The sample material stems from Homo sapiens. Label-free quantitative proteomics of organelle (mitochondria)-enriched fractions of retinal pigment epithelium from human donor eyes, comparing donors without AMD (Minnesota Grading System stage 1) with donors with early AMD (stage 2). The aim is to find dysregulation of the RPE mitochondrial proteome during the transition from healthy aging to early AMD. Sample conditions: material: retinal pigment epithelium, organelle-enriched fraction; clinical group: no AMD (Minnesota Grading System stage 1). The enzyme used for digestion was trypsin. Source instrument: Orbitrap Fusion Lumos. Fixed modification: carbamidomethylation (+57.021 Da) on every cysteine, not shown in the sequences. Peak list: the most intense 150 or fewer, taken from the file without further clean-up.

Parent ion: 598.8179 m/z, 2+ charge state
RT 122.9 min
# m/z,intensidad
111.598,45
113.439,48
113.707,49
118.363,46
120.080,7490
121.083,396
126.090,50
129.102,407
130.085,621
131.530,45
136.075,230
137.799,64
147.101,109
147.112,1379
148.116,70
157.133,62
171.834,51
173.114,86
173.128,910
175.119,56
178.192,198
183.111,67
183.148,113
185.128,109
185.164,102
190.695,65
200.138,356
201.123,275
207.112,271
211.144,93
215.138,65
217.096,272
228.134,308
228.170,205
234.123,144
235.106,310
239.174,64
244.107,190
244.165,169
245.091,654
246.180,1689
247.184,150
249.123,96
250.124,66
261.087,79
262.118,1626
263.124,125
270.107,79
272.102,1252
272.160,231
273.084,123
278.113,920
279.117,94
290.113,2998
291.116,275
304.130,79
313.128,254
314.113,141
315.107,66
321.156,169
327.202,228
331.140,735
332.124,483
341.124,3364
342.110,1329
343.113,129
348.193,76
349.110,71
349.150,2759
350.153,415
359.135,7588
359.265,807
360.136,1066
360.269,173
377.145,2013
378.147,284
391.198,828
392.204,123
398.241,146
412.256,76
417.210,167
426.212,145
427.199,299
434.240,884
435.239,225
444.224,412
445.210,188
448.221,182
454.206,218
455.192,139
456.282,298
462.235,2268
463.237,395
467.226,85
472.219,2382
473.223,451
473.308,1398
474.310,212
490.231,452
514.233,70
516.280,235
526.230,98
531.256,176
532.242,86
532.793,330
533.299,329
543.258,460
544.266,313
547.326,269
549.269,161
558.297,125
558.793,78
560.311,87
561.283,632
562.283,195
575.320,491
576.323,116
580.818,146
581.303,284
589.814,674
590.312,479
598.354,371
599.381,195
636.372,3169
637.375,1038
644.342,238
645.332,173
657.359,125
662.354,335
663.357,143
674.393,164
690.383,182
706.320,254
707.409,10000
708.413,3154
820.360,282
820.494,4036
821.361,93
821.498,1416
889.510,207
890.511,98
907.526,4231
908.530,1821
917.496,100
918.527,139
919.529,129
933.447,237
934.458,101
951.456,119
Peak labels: 147.112: y1 | 246.180: y2 | 359.265: y3 | 473.308: y4 | 636.372: y5 | 707.409: y6 | 820.494: y7 | 907.526: y8 | 290.113: b2 | 377.145: b3 | 490.231: b4 | 951.456: b8 | 129.102: y1-H2O | 130.085: y1-NH3 | 228.170: y2-H2O | 456.282: y4-NH3 | 690.383: y6-NH3 | 889.510: y8-H2O | 272.102: b2-H2O | 273.084: b2-NH3 | 359.135: b3-H2O | 472.219: b4-H2O | 543.258: b5-H2O | 706.320: b6-H2O | 820.360: b7-H2O | 933.447: b8-H2O | 262.118: a2 | 349.150: a3 | 462.235: a4 | 589.814: precursor-H2O++ | 157.133: int IA-CO | 173.128: int SI-CO | 183.111: int SI-H2O | 185.128: int IA | 200.138: int NI-CO | 201.123: int SI | 207.112: int FS-CO | 217.096: int FS-H2O | 228.134: int NI | 235.106: int FS | 272.160: int SIA | 278.113: int YN | 327.202: int NIV | 348.193: int FSI | 391.198: int YNI | 120.080: immonium F | 136.075: immonium Y | 121.083: immonium F isotope | 148.116: y1 isotope | 247.184: y2 isotope | 263.124: a2 isotope | 279.117: int YN isotope | 291.116: b2 isotope | 350.153: a3 isotope | 360.136: b3-H2O isotope | 360.269: y3 isotope | 378.147: b3 isotope | 392.204: int YNI isotope | 463.237: a4 isotope | 473.223: b4-H2O isotope | 474.310: y4 isotope | 544.266: b5-H2O isotope | 590.312: precursor-H2O++ isotope | 637.375: y5 isotope | 708.413: y6 isotope | 821.361: b7-H2O isotope | 821.498: y7 isotope | 890.511: y8-H2O isotope | 908.530: y8 isotope | 934.458: b8-H2O isotope
Match: [+27.9949]-NFSIAYNIVK 85%; else anything else 15%
Formula: C56H85N13O16
Precursor mass error: -2.1 ppm
Share of listed intensity explained: 81%
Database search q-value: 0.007
From protein: Retinoid isomerohydrolase (RPE65, Q16518)
Taxon: Homo sapiens
Precursor neutral mass: 1195.621 Da
Order not fixed by the main ion series: N1-F2